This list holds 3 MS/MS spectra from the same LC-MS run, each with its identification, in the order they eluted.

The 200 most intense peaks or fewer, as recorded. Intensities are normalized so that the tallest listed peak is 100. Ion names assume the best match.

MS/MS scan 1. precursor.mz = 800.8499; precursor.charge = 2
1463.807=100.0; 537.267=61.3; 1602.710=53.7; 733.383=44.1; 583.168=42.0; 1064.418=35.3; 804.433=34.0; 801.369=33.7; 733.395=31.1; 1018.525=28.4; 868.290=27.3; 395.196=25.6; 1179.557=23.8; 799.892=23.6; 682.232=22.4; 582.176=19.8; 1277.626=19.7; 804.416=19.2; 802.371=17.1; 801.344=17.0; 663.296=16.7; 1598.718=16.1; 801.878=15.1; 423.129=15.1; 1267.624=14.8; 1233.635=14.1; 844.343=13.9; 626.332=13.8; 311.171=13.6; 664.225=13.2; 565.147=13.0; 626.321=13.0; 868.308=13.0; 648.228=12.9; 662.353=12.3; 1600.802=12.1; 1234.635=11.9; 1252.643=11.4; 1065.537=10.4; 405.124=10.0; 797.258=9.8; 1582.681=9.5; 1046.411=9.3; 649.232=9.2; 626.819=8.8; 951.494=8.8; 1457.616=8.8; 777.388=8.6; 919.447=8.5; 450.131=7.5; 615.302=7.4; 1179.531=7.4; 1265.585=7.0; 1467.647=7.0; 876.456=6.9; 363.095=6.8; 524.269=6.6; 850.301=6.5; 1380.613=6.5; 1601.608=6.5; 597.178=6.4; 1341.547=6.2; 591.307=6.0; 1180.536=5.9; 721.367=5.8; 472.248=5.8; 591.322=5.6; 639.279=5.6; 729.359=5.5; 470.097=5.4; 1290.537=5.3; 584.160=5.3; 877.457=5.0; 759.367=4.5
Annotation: y4+ = 423.129, y5+ +C[+57.0215] = 583.168, y6+ +V = 682.232, y7+ +D = 797.258, y8+ +A = 868.290, y10+ +PV = 1064.418, y12+ +PE = 1290.537, b4+ = 311.171, b6+ +PE = 537.267, b8+ +PV = 733.383, b9+ +A = 804.433, b10+ +D = 919.447, b11+ +V = 1018.525, b13+ +C[+57.0215]S = 1265.585, b14+ +D = 1380.613, b15+ +S = 1467.647, y4-H2O+ = 405.124, y5-H2O+ = 565.147, y6-H2O+ = 664.225, y8-H2O+ = 850.301, y10-H2O+ = 1046.411, int. C[+57.0215]SD = 363.095, int. PAPE = 395.196, int. C[+57.0215]SDS = 450.131
Sequence: AAPAPEPVADVC[+57.0215]SDSD
How sure: 0.99
Modifications: carbamidomethylation on C12
Error: +8.1 ppm
Matched intensity: 39%
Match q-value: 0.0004
Observed mass: 1599.685 Da

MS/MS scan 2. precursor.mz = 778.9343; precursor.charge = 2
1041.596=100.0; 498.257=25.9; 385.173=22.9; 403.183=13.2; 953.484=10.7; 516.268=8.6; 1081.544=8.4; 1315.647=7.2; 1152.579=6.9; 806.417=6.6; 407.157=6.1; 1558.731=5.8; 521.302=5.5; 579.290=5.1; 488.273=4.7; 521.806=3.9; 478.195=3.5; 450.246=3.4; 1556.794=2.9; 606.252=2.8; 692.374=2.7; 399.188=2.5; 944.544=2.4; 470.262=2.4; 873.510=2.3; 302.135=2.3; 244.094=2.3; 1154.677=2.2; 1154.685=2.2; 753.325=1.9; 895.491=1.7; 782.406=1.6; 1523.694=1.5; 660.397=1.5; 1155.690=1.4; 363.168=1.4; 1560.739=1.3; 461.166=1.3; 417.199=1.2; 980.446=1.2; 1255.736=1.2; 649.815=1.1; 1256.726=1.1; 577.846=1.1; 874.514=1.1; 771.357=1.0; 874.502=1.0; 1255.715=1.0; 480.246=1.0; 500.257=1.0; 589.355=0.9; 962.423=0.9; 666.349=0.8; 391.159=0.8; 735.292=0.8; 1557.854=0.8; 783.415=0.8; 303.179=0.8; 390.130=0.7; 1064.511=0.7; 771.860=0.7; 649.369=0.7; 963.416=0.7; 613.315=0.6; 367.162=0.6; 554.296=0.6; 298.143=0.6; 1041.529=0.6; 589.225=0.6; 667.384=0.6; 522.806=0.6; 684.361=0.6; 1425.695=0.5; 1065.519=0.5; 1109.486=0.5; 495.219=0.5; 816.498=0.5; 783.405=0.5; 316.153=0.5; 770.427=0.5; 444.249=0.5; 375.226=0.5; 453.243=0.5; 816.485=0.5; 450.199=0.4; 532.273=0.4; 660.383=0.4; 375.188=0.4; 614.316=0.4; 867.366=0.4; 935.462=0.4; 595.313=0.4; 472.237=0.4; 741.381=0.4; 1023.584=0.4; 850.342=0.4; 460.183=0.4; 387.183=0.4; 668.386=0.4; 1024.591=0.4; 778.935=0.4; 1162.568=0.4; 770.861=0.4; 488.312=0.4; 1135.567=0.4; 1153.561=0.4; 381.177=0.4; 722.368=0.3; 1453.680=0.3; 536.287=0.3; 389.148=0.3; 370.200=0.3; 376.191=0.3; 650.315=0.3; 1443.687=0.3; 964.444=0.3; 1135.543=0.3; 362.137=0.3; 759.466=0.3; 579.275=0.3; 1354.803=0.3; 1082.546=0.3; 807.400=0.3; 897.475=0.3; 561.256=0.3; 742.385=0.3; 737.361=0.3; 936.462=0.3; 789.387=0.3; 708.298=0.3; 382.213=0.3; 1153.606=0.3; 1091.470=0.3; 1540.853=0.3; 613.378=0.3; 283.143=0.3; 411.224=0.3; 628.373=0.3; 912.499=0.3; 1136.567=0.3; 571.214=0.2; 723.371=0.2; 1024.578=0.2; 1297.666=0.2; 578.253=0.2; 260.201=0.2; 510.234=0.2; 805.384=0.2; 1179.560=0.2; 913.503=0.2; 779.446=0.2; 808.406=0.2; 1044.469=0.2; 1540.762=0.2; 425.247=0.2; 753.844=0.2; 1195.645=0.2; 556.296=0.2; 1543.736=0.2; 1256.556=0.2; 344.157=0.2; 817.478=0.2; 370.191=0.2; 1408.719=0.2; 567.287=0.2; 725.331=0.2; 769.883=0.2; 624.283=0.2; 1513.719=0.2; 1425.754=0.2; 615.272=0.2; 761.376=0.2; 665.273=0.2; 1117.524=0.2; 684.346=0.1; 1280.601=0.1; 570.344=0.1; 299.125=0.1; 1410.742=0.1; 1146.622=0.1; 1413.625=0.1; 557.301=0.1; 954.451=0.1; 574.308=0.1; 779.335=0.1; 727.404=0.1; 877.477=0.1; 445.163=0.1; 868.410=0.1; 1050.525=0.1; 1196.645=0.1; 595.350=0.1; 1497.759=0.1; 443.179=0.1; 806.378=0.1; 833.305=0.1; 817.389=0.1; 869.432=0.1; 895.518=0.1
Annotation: y2+ +IK = 260.201, y3+ +D = 375.226, y4+ +I = 488.312, y5+ +T = 589.355, y6+ +A = 660.397, y7+ +V = 759.466, y8+ +G = 816.485, y9+ +G = 873.510, y10+ +A = 944.544, y11+ +P = 1041.596, y11++ = 521.302, y12+ +I = 1154.677, y12++ = 577.846, y13+ +T = 1255.736, y13++ = 628.373, y14+ +V = 1354.803, b3+ +SDV = 302.135, b4+ +T = 403.183, b5+ +I = 516.268, b6+ +P = 613.315, b7+ +A = 684.361, b8+ +G = 741.381, b10+ +GV = 897.475, b14+ = 1297.666, b15+ +I = 1410.742, y11-H2O+ = 1023.584, b4-H2O+ = 385.173, b5-H2O+ = 498.257, b6-H2O+ = 595.313, b7-H2O+ = 666.349, a4+ = 375.188, a5+ = 488.273, precursor-NH3++ = 770.427, precursor++ = 778.935, int. PAGG = 283.143, int. DVT-H2O = 298.143, int. DVT = 316.153, int. PAGGV = 382.213, int. PAGGVA = 453.243, y11++ 13C = 521.806, b6+ 13C = 614.316, b8+ 13C = 742.385, y9+ 13C = 874.514, y11-H2O+ 13C = 1024.591, y12+ 13C = 1155.690
Sequence: SDVTIPAGGVATIDIK
How sure: 0.90
Modifications: none
Error: +5.3 ppm
Matched intensity: 60%
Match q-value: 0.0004
Observed mass: 1555.854 Da

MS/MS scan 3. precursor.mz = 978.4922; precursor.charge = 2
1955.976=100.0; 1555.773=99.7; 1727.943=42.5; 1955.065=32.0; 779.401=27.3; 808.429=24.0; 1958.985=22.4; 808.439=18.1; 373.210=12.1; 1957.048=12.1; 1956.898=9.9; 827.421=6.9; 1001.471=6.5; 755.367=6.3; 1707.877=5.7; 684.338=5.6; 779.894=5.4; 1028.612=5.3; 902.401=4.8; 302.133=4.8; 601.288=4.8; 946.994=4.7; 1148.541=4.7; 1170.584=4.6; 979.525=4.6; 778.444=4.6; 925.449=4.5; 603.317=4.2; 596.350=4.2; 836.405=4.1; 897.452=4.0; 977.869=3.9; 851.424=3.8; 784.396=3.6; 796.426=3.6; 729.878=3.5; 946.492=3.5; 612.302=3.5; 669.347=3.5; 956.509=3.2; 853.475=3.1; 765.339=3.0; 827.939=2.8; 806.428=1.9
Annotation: y6+ = 596.350, y8+ +PN[+0.9840] = 808.429, y14+ = 1555.773, b3+ +VSD = 302.133, b6+ +VPW = 684.338, b7+ +A = 755.367, b8+ +M[+15.9949] = 902.401, b9+ +V = 1001.471, b10+ +F = 1148.541, precursor-CH4SO++ = 946.492, precursor+ = 1955.976, precursor-CH4SO++ 13C = 946.994
Sequence: VSDVPWAM[+15.9949]VFPN[+0.9840]GGPLPR
How sure: 0.90
Modifications: oxidation on M8 and deamidation on N12
Error: +4.5 ppm
Matched intensity: 49%
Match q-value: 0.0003
Observed mass: 1954.970 Da

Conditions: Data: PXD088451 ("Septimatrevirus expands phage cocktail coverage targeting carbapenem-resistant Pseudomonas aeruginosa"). Proteolysis: trypsin. Mass spectrometer used: timsTOF HT.